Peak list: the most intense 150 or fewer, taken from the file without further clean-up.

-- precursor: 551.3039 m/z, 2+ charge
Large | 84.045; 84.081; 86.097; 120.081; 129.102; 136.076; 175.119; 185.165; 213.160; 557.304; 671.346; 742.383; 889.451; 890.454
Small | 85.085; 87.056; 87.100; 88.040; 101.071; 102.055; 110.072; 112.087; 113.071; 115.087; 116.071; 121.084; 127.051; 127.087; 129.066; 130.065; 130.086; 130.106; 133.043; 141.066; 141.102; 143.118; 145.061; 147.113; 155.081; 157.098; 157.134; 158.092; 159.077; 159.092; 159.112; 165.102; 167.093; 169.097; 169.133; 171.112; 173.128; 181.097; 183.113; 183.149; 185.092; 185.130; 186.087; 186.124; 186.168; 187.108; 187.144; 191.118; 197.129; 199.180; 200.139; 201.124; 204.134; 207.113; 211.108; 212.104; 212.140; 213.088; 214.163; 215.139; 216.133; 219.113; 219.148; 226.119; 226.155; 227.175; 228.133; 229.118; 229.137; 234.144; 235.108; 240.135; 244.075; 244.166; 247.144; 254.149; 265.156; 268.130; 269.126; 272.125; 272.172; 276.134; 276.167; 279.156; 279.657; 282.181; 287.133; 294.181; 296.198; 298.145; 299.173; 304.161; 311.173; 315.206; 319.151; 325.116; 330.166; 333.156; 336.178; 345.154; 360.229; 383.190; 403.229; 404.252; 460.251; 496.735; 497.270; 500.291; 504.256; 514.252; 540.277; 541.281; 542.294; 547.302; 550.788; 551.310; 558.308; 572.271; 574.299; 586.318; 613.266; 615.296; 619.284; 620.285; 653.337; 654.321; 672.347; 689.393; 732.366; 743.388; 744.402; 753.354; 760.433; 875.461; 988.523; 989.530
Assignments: y1 (175.119) | y2 (304.161) | y3 (403.229) | y4 (460.251) | y5 (557.304) | y5++ (279.156) | y6 (671.346) | y6++ (336.178) | y7 (742.383) | y8 (889.451) | y9 (988.523) | b2 (213.160) | b3 (360.229) | y1-NH3 (158.092) | y2-NH3 (287.133) | y5-NH3 (540.277) | y6-H2O (653.337) | y6-NH3 (654.321) | a2 (185.165) | internal PG-CO (127.087) | internal GV-CO (129.102) | internal PG (155.081) | internal GV (157.098) | internal AN (186.087) | internal FA-CO (191.118) | internal VE-CO (201.124) | internal VE-H2O (211.108) | internal NP (212.104) | internal FA (219.113) | internal VF-CO (219.148) | internal VE (229.118) | internal VF (247.144) | internal PGV (254.149) | internal NPG (269.126) | internal FAN (333.156) | internal PGVE (383.190) | immonium E-H2O (84.045) | immonium L/I (86.097) | immonium N (87.056) | immonium E (102.055) | immonium R-NH3 (112.087) | immonium F (120.081) | immonium L/I 13C (87.100) | immonium F 13C (121.084) | internal GV-CO 13C (130.106) | a2 13C (186.168) | b2 13C (214.163) | y5++ 13C (279.657) | y5-NH3 13C (541.281) | y5 13C (558.308) | y6 13C (672.347) | y7 13C (743.388) | y8 13C (890.454) | y9 13C (989.530)
Potential peptides: {"LVFANPGVER": "99%"}
PTMs: none
Chemical formula: C50H80N14O14
Precursor mass error: -4.2 ppm
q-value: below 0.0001
From protein: 2-C-methyl-D-erythritol 4-phosphate cytidylyltransferase, chloroplastic (PTTT1_LOCUS18391, A0A8J9X3Y3)
Position in protein: 104-113
Measured neutral mass: 1100.593 Da
Order not shown by the fragments: none

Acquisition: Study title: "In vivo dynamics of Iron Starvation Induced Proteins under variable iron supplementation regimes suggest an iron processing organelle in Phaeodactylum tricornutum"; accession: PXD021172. Species sampled: Phaeodactylum tricornutum. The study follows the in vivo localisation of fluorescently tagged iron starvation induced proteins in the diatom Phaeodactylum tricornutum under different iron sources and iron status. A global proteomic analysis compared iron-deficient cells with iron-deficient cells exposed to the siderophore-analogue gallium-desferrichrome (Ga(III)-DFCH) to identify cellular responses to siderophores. Conditions of this sample: material: cells. Digestion: trypsin. The instrument in this experiment was Q Exactive Plus.